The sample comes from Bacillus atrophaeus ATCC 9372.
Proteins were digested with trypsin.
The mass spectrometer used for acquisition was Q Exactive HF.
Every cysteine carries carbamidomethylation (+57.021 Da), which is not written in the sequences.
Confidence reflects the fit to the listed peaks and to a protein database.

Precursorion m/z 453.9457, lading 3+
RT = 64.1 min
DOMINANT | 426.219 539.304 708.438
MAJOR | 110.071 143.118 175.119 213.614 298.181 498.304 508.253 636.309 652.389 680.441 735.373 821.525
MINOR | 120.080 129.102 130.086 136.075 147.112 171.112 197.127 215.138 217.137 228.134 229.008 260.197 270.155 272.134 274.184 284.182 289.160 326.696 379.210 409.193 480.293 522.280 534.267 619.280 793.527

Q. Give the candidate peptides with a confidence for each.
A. EVRLPIIIHNR (99%)

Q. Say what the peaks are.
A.
175.119 y1
289.160 y2
426.219 y3
213.614 y3++
539.304 y4
270.155 y4++
652.389 y5
326.696 y5++
498.304 b4
298.181 b5++
708.438 b6
821.525 b7
272.134 y2-NH3
409.193 y3-NH3
522.280 y4-NH3
480.293 b4-H2O
680.441 a6
793.527 a7
110.071 imm(H)